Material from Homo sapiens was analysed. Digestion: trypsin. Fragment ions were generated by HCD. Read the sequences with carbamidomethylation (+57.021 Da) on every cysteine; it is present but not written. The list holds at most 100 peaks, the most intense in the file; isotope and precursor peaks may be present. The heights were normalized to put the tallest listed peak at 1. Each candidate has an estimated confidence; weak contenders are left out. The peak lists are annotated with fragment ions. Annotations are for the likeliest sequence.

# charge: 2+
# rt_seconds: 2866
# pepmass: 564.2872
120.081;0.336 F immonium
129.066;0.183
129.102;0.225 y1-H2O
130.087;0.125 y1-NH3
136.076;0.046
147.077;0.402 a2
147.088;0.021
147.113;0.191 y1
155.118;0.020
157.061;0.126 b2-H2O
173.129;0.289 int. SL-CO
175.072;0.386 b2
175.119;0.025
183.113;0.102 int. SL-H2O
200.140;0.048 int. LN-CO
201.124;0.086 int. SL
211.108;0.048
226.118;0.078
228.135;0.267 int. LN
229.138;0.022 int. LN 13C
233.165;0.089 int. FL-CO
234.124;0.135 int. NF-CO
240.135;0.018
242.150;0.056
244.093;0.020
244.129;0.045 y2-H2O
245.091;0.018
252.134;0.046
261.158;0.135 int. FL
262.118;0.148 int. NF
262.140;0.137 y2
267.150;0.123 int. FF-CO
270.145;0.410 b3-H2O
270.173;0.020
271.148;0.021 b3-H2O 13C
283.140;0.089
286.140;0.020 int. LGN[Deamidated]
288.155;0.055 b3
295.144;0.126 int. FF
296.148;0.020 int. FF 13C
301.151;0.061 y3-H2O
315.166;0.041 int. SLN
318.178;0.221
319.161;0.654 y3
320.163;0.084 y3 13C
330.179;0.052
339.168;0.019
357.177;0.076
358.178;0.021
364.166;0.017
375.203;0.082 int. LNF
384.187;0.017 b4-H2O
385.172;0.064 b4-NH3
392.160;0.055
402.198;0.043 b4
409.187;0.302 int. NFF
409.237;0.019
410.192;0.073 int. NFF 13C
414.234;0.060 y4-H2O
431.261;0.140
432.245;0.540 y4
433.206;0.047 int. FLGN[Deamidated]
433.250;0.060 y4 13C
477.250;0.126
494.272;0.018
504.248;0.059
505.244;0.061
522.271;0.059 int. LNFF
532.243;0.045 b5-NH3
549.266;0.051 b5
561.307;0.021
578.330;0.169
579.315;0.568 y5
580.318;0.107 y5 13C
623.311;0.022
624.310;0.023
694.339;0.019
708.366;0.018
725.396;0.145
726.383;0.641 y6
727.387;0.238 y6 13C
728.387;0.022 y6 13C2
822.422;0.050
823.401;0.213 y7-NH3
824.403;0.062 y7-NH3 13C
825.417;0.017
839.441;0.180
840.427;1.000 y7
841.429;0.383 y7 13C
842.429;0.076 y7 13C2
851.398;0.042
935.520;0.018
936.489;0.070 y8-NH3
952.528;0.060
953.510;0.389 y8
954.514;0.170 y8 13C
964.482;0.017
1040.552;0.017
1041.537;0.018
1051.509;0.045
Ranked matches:
1. SSLNFFLGN[Deamidated]K - 0.99
Formula: C52H78N12O16
Mass error: -5.3 ppm
Intensity explained: 81%
Cleavages seen: 8 of 9
Source protein: 1-acylglycerol-3-phosphate O-acyltransferase PNPLA3 (PNPLA3, Q9NST1)